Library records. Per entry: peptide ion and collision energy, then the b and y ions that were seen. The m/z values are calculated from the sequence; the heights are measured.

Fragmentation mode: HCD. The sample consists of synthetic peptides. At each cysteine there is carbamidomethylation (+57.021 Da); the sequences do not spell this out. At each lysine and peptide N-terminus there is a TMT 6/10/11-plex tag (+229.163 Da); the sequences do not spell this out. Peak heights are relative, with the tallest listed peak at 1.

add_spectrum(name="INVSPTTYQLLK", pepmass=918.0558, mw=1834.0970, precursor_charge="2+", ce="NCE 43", Mz=[343.254,376.276,457.297,489.360,556.366,602.444,643.398,730.502,841.498,893.566,942.546,994.613,1095.661,1105.609,1192.714,1233.668,1279.746,1346.752,1492.857], rel_int=[0.53,0.60,1.00,0.36,0.43,0.20,0.50,0.13,0.07,0.08,0.10,0.06,0.02,0.07,0.12,0.09,0.06,0.04,0.02], annotation=["b_1","y_1","b_2","y_2","b_3","y_3","b_4","y_4","b_6","y_5","b_7","y_6","y_7","b_8","y_8","b_9","y_9","b_10","y_11"])

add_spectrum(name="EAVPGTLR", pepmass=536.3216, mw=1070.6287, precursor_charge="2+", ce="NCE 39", Mz=[175.119,288.203,359.213,389.251,430.250,446.272,529.318,543.325,626.371,642.393,683.393,713.430,784.440,897.524], rel_int=[0.71,0.06,0.30,0.01,0.58,0.02,1.00,0.32,0.02,0.05,0.12,0.20,0.15,0.05], annotation=["y_1","y_2","b_1","y_3","b_2","y_4","b_3","y_5","b_4","y_6","b_5","y_7","b_6","b_7"])

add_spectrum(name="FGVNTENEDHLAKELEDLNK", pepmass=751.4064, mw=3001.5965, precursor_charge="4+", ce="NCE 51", Mz=[376.276,377.239,434.260,490.319,533.328,603.403,647.371,686.820,718.430,748.419,759.451,847.472,877.462,960.556,991.505,1089.599,1120.547,1235.574], rel_int=[0.30,0.40,1.00,0.21,0.68,0.18,0.59,0.02,0.07,0.14,0.01,0.04,0.11,0.02,0.05,0.02,0.03,0.08], annotation=["y_1","b_1","b_2","y_2","b_3","y_3","b_4","b_10²⁺","y_4","b_5","y_9²⁺","y_5","b_6","y_6","b_7","y_7","b_8","b_9"])

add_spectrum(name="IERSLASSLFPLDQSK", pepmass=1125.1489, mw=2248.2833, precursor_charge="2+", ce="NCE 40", Mz=[343.254,376.276,463.308,472.297,537.311,591.366,593.853,628.398,667.388,706.393,715.430,819.477,828.514,829.969,889.504,899.551,916.530,986.583,1063.599,1073.615,1176.683,1186.699,1263.715,1333.768,1350.747,1543.905,1658.932], rel_int=[0.39,0.91,0.54,0.25,0.10,1.00,0.13,0.22,0.11,0.31,0.08,0.06,0.05,0.11,0.09,0.10,0.87,0.07,0.27,0.16,0.05,0.18,0.05,0.19,0.05,0.05,0.73], annotation=["b_1","y_1","y_2","b_2","b_8²⁺","y_3","b_9²⁺","b_3","b_10²⁺","y_4","b_4","y_5","b_5","b_13²⁺","y_14²⁺","b_6","y_6","b_7","y_7","b_8","y_8","b_9","y_9","b_10","y_10","b_12","b_13"])

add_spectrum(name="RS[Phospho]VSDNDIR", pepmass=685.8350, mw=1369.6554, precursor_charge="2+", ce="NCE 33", Mz=[175.119,288.203,386.271,517.273,542.237,598.779,632.300,719.332,818.400,854.397,1083.467], rel_int=[0.09,1.00,0.07,0.13,0.03,0.01,0.01,0.02,0.03,0.05,0.11], annotation=["y_1","y_2","b_1","y_4","b_7²⁺","b_8²⁺","y_5","y_6","y_7","b_5","b_7"])

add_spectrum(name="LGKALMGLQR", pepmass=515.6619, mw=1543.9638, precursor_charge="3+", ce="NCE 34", Mz=[175.119,343.254,359.207,379.270,400.276,414.789,471.331,473.283,536.851,565.362,601.866,604.324,621.904,685.933,717.408,788.445,1129.717], rel_int=[0.61,0.14,0.14,0.06,0.06,0.17,0.42,0.08,0.28,1.00,0.33,0.08,0.42,0.36,0.08,0.14,0.03], annotation=["y_1","b_1","y_6²⁺","b_3²⁺","b_2","b_4²⁺","b_5²⁺","y_4","b_6²⁺","b_7²⁺","y_9²⁺","y_5","b_8²⁺","b_9²⁺","y_6","y_7","b_7"])

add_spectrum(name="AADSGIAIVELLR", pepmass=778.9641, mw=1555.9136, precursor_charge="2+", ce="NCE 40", Mz=[175.119,288.203,301.207,372.244,401.287,487.271,530.330,574.303,629.398,631.325,742.482,744.409,813.519,815.446,926.603,928.530,983.625,1027.599,1070.657,1156.641,1185.684,1256.721,1382.809], rel_int=[1.00,0.12,0.51,0.21,0.37,0.56,0.05,0.08,0.05,0.34,0.03,0.27,0.06,0.53,0.02,0.18,0.05,0.06,0.25,0.05,0.04,0.04,0.01], annotation=["y_1","y_2","b_1","b_2","y_3","b_3","y_4","b_4","y_5","b_5","y_6","b_6","y_7","b_7","y_8","b_8","y_9","b_9","y_10","b_10","y_11","y_12","b_12"])

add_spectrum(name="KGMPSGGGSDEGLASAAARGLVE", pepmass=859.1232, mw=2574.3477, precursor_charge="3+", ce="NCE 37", Mz=[148.060,247.129,294.218,322.728,388.249,436.775,480.291,508.802,537.312,565.823,573.336,587.428,609.339,644.373,644.450,666.853,715.410,731.374,759.885,775.490,786.447,816.427,851.945,873.479,895.461,900.940,930.980,944.516,959.575,966.498,1002.017,1016.596,1057.600,1073.618,1114.621,1130.639,1165.120,1243.664,1332.698,1358.691,1461.741,1502.745,1616.787,1800.872], rel_int=[0.04,0.05,0.05,0.12,0.50,0.03,0.16,0.10,0.13,0.13,0.05,0.13,0.15,0.06,0.07,1.00,0.16,0.39,0.88,0.23,0.19,0.49,0.22,0.45,0.08,0.03,0.04,0.61,0.02,0.03,0.03,0.04,0.13,0.03,0.32,0.04,0.02,0.24,0.03,0.06,0.02,0.02,0.03,0.05], annotation=["y_1","y_2","b_1²⁺","b_2²⁺","b_3²⁺","b_4²⁺","b_5²⁺","b_6²⁺","b_7²⁺","b_8²⁺","y_5","b_1","b_9²⁺","y_6","b_2","b_10²⁺","y_7","b_11²⁺","b_12²⁺","b_3","y_8","b_13²⁺","b_14²⁺","y_9","b_15²⁺","y_20²⁺","b_16²⁺","y_10","b_5","b_17²⁺","b_18²⁺","b_6","y_11","b_7","y_12","b_8","b_21²⁺","y_13","b_10","y_14","b_11","y_16","y_18","y_20"])

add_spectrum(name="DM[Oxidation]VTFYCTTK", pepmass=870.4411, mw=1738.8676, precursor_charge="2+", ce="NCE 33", Mz=[345.197,376.276,477.323,492.233,578.371,591.301,692.349,738.402,839.417,901.465,1002.480,1048.533,1149.581,1162.511,1248.650,1395.685], rel_int=[1.00,0.82,0.50,0.29,0.46,0.21,0.19,0.66,0.30,0.59,0.10,0.50,0.49,0.08,0.13,0.04], annotation=["b_1","y_1","y_2","b_2","y_3","b_3","b_4","y_4","b_5","y_5","b_6","y_6","y_7","b_7","y_8","y_9"])